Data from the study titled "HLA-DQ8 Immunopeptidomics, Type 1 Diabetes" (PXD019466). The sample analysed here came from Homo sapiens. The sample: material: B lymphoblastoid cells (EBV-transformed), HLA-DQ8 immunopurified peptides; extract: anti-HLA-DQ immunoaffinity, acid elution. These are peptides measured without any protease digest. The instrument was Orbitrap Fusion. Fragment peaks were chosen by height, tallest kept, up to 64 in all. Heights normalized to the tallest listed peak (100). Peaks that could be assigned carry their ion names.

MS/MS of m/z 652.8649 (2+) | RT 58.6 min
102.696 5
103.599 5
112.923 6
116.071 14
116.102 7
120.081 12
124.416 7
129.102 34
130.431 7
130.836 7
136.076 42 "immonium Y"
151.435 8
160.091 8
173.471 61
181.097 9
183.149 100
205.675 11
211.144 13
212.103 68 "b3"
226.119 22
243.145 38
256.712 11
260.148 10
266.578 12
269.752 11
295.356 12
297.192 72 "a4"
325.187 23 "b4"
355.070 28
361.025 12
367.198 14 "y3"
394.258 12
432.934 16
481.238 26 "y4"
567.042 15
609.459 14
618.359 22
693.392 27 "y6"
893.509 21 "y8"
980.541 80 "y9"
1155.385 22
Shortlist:
1. GGPISSILVNKYG (0.99)
Precursor error: +1.3 ppm
Intensity explained: 39%
Bond coverage: 6 of 12
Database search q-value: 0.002
From protein: Monocarboxylate transporter 1 (SLC16A1, P53985)
Location: 72-84
Measured neutral mass: 1303.715 Da
Order not shown by the fragments: G1-P3, S6-I7, L8-V9, K11-G13